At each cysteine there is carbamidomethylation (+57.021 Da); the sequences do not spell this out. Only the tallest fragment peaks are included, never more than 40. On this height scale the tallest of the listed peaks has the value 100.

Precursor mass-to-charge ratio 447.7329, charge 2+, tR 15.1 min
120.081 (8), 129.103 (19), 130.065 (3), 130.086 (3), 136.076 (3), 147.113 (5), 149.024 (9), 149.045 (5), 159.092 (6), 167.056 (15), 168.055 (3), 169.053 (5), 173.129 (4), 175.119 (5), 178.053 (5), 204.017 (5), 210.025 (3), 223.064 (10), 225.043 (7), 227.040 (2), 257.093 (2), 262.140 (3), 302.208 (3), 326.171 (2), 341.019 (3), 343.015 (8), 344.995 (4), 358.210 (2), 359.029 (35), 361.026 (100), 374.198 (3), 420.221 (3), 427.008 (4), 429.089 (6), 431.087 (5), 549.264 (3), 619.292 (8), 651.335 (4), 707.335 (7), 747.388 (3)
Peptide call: FKDLEDK
Conf.: fairly confident, 90%
Alternative assignments: none in contention
PTMs: none
Molecular formula: C40H63N9O14
Theoretical neutral mass: 893.4494 Da
Precursor mass error: +2.0 ppm
Matched intensity: 16%
Backbone bonds with an ion: 4 of 6
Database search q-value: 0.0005
Source protein: Ubiquitin carboxyl-terminal hydrolase 14 (USP14, P54578)
Organism: Homo sapiens
Precursor neutral mass: 893.451 Da
Residues whose order the peaks leave open: D3-E5
Fragment assignments: immonium F (120.081); y1-H2O (129.103); y1-NH3 (130.086); y1 (147.113); y2 (262.140); y6++ (374.198); y5 (619.292); y6 (747.388)

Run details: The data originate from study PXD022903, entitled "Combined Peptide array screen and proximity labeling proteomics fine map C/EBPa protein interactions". Sampled organism(s): Homo sapiens. Conditions of this sample: strain: NB4; material: cells; extract: neutravidin pulldown of biotinylated proteins; method: BioID, label-free DDA, Q Exactive HF-X. The digestion used trypsin. Fragmented by HCD.